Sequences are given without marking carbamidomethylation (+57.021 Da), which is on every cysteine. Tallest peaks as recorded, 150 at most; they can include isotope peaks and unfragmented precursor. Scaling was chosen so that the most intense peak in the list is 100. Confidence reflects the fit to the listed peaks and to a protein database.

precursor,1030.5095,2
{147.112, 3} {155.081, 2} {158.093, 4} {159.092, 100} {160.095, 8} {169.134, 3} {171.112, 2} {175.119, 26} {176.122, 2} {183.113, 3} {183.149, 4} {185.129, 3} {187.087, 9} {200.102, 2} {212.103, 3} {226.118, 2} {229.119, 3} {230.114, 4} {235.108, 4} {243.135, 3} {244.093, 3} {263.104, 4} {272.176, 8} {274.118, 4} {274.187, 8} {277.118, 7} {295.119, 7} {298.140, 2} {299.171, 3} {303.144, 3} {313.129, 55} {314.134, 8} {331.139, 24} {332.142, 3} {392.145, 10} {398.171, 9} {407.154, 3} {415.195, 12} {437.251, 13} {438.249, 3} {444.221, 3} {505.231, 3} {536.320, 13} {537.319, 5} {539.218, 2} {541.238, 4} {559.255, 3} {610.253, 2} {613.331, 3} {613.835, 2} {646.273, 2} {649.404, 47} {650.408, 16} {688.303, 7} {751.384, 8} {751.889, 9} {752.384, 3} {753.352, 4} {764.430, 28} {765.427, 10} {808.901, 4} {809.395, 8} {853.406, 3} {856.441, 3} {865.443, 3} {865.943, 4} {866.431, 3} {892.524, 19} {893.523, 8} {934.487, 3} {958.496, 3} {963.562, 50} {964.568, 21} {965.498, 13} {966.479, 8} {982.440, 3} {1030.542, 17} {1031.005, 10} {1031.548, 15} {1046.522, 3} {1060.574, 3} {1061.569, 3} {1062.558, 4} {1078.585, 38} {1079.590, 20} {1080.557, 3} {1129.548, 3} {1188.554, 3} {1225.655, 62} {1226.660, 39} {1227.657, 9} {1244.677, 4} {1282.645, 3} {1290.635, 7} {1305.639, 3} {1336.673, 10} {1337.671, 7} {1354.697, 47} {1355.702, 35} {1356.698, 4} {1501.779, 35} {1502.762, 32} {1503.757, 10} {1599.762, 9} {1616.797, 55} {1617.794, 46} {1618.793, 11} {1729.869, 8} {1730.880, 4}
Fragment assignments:
y1 +R 175.119
y2 +V 274.187
y3 +Y 437.251
y4 +V 536.320
y5 +I 649.404
y6 +D 764.430
y7 +K 892.524
y8 +A 963.562
y9 +D 1078.585
y10 +F 1225.655
y10^2+ 613.331
y11 +E 1354.697
y12 +F 1501.779
y12^2+ 751.384
y13 +D 1616.797
y13^2+ 808.901
y14 +L 1729.869
y14^2+ 865.443
b3 +GSW 331.139
b4 +L 444.221
b5 +D 559.255
b8 +FEF 982.440
y1-NH3 158.093
y9-H2O 1060.574
y13-NH3 1599.762
y14-H2O^2+ 856.441
b3-H2O 313.129
b5-H2O 541.238
b6-H2O 688.303
a3 303.144
int LD 229.119
int DF-CO 235.108
int DF 263.104
int SW 274.118
int FE 277.118
int DFE 392.145
int WLD 415.195
int LDFE 505.231
Imm-W 159.092
Imm-W 13C 160.095
y1 13C 176.122
b3-H2O 13C 314.134
b3 13C 332.142
y4 13C 537.319
y10^2+ 13C 613.835
y5 13C 650.408
y12^2+ 13C 751.889
y12^2+ 13C2 752.384
y6 13C 765.427
y14^2+ 13C 865.943
y7 13C 893.523
y8 13C 964.568
y9-H2O 13C 1061.569
y9 13C 1079.590
y10 13C 1226.660
y10 13C2 1227.657
y11 13C 1355.702
y11 13C2 1356.698
y13 13C 1617.794
y13 13C2 1618.793
y14 13C 1730.880
Suggested sequence: GSWLDFEFDAKDIVYVR, probability 0.99
PTMs: none | Elemental formula: C97H138N22O28 | Precursor error: -0.3 ppm | Matched intensity: 79% | Cleavages seen: 14 of 16 | Protein match: DNA-directed RNA polymerase subunit beta (rpoB, N0BCF3) | Position in protein: 188-204 | Observed mass: 2059.004 Da

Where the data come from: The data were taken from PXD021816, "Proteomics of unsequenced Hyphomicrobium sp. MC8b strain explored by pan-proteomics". organism=Hyphomicrobium sp. MC8b. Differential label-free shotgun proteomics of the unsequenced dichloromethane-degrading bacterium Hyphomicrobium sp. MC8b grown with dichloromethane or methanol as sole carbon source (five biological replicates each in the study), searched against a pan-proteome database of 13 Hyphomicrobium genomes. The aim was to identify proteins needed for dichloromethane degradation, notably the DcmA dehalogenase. The sample: strain: MC8b; material: cells; medium: mineral minimal medium; time: exponential phase; genome: PRJEB40967. For digestion, trypsin was used. Acquisition was done on Q Exactive HF.